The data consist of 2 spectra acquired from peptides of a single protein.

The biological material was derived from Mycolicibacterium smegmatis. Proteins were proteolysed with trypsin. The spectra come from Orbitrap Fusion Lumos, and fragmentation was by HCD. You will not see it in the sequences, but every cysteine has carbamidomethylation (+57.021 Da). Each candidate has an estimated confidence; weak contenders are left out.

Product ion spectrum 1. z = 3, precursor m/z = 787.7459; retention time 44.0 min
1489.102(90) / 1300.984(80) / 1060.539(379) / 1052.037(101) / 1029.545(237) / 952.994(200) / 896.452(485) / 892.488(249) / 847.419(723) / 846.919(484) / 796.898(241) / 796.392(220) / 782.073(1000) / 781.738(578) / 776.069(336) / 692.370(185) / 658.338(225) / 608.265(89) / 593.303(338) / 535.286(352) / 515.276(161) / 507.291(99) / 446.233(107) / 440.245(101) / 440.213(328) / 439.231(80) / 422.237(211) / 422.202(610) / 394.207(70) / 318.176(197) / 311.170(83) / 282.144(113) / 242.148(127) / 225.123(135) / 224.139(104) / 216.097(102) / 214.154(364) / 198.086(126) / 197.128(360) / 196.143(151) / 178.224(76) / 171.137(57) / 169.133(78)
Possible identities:
  QLGGTLVTFEGTQHTVVFQGNK - 99%
Fragment assignments: internal-GGT-18 = 198.086, a2 = 214.154, internal-GGT = 216.097, b2-18 = 224.139, b2-17 = 225.123, b2 = 242.148, b3-17 = 282.144, y3 = 318.176, b5-18 = 439.231, b5-17 = 440.213, y4 = 446.233, y9^2 = 515.276, y5 = 593.303, y12^2 = 658.338, y6 = 692.370, prec-18^3 = 781.738, prec-17^3 = 782.073, y14^2 = 796.392, y14^2+i = 796.898, y15^2 = 846.919, y15^2+i = 847.419, y8 = 892.488, y16^2 = 896.452, y17^2 = 952.994, y9 = 1029.545, y20^2 = 1060.539

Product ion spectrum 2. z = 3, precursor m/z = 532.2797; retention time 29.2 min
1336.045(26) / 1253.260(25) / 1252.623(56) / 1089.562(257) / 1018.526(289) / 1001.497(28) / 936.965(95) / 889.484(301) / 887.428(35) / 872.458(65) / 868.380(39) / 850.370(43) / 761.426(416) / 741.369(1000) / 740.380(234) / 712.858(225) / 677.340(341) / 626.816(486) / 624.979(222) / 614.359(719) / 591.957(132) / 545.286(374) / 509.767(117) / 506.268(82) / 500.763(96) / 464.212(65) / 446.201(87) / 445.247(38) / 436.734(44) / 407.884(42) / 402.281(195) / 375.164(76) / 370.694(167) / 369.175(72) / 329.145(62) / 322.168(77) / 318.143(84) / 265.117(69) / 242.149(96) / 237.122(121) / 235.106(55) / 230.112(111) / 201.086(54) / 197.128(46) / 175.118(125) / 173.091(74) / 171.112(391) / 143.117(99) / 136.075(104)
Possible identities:
  IGATYAEQFPDKVR - 99%
Fragment assignments: immonium Y = 136.075, a2 = 143.117, b2 = 171.112, internal-AT = 173.091, y1 = 175.118, internal-AE = 201.086, internal-GAT = 230.112, internal-YA = 235.106, internal-TY-28 = 237.122, b3 = 242.149, internal-TY = 265.117, internal-AEQ = 329.145, y3 = 402.281, y7-17^2 = 436.734, y7^2 = 445.247, y8-18^2 = 500.763, y8^2 = 509.767, y9^2 = 545.286, y5 = 614.359, y10^2 = 626.816, y11^2 = 677.340, y12^2 = 712.858, y13^2 = 741.369, y6 = 761.426, y7-17 = 872.458, y7 = 889.484, y8-17 = 1001.497, y8 = 1018.526, y9 = 1089.562, y10 = 1252.623

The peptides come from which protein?
Tripeptidyl-peptidase B Serine peptidase MEROPS family S33 (MSMEI_4195, I7G4U3).

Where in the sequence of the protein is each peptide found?
IGATYAEQFPDKVR (230-243), QLGGTLVTFEGTQHTVVFQGNK (467-488).

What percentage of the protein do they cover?
36 of its 510 residues (7%).